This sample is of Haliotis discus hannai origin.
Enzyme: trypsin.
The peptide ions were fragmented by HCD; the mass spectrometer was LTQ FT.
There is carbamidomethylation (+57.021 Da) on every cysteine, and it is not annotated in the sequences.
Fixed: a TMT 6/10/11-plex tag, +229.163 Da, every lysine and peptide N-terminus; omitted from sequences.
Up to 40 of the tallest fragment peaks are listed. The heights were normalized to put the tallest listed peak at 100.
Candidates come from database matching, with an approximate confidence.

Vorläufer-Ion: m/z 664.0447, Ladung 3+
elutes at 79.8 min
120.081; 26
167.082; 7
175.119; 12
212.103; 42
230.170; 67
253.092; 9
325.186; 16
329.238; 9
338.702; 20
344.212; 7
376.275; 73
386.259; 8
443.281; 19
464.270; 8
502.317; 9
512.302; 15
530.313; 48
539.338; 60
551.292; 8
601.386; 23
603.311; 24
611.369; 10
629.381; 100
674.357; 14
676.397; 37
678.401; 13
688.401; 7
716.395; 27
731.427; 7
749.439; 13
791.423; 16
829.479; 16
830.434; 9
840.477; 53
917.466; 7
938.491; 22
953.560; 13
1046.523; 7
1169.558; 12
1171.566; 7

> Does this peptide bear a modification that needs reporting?
No, none.

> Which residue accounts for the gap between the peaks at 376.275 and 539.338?
Measured gap 163.063 versus residue mass 163.063: a match to tyrosine (Y).

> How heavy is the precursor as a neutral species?
1989.112 Da, the result of (m/z minus 1.00728) times 3.

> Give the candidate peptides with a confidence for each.
VNSVPNIVFDHYK
How sure: 99%

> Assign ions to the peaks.
120.081: imm(F); 212.103: int. PN; 230.170: whole tag; 253.092: int. DH; 325.186: int. PNI; 329.238: b1; 338.702: y3 2+; 376.275: y1; 443.281: b2; 502.317: a3; 512.302: b3-H2O; 530.313: b3; 539.338: y2; 601.386: a4; 611.369: b4-H2O; 629.381: b4; 676.397: y3; 791.423: y4; 840.477: b6; 938.491: y5; 953.560: b7

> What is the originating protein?
Hemocyanin type 1 (A0A7R6RYX0), residues 3180 to 3192.

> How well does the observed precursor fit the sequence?
The mass error is +1.7 ppm, as the calculated m/z is 664.0436.

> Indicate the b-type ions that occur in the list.
b1, b2, b3, b4, b6 and b7.